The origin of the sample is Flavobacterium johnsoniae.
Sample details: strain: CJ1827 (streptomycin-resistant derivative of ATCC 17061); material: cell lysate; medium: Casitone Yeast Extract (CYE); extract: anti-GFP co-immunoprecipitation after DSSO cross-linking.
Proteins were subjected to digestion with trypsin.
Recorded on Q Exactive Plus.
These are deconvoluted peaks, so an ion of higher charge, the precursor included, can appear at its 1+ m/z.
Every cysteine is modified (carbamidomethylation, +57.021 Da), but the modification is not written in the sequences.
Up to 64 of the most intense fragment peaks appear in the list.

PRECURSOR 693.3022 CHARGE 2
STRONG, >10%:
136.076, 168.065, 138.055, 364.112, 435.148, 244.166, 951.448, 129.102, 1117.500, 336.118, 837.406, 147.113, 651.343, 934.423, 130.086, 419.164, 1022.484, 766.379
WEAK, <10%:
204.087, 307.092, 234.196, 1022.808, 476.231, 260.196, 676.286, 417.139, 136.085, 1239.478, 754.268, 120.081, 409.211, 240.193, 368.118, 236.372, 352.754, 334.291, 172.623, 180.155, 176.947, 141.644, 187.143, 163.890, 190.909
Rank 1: [Formyl]-GDYANADKNFDK
Assignment confidence: moderate
Other contenders: none
Measured neutral mass: 1384.590 Da
Marked peaks:
147.113: y1
409.211: y3
651.343: y5
766.379: y6
837.406: y7
951.448: y8
476.231: y8 2+
1022.484: y9
364.112: b3
435.148: b4
1239.478: b11
129.102: y1-H2O
130.086: y1-NH3
934.423: y8-NH3
417.139: b4-H2O
336.118: a3
120.081: imm F
136.076: imm Y